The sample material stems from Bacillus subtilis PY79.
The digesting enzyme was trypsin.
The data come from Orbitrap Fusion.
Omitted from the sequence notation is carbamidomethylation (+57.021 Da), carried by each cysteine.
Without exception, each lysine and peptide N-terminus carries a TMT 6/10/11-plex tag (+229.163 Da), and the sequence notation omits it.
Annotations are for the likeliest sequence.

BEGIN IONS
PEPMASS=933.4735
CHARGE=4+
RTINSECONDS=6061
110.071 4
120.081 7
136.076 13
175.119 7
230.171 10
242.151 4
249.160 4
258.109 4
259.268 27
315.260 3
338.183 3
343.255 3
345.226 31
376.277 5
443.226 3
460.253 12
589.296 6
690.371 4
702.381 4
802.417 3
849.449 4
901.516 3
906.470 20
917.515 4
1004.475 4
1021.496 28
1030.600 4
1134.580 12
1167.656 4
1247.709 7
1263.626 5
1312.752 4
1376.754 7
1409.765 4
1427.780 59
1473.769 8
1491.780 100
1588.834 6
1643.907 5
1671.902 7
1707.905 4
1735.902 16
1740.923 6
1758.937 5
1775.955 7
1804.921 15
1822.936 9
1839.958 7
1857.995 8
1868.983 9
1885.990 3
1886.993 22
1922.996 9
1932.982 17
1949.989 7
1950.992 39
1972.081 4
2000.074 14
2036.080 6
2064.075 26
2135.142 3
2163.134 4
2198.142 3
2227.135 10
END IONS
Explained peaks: b9 1491.78; b9-CH4SO 1427.78; b13 1950.99; y3 345.23; y9 1021.50; b14 2064.08; b13-CH4SO 1886.99; y8 906.47; b13-H2O 1932.98; b11 1735.90; b12-H2O 1804.92; b14-CH4SO 2000.07; imm. Y 136.08; y4 460.25; y10 1134.58; whole tag 230.17; b15 2227.14; b12 1822.94; a13 1923.00; b9-H2O 1473.77; y1 175.12; b11-CH4SO 1671.90; b8 1376.75; imm. F 120.08; b7 1247.71; b10 1588.83; a14 2036.08; y5 589.30; y11 1263.63; b12-CH4SO 1758.94; a11 1707.91; y6 702.38; int QL 242.15; b8-CH4SO 1312.75; y7 849.45; b15-CH4SO 2163.13; y9-NH3 1004.48; b4 690.37; int QE 258.11; a1 315.26; b1 343.26; y4-NH3 443.23
Best candidate: LM[Oxidation]AEAEKEDPFSQLYLQEIDGFIEDGLR, probability 90%
Elemental formula: C161[13C]8H262N36[15N]2O54S
Calculated monoisotopic mass: 3729.8853 Da
Share of listed intensity explained: 82%
Organism: Bacillus subtilis
Neutral mass: 3729.865 Da
Order taken from the database: M2-E4, A5-K7, L16-Q17, G26-L27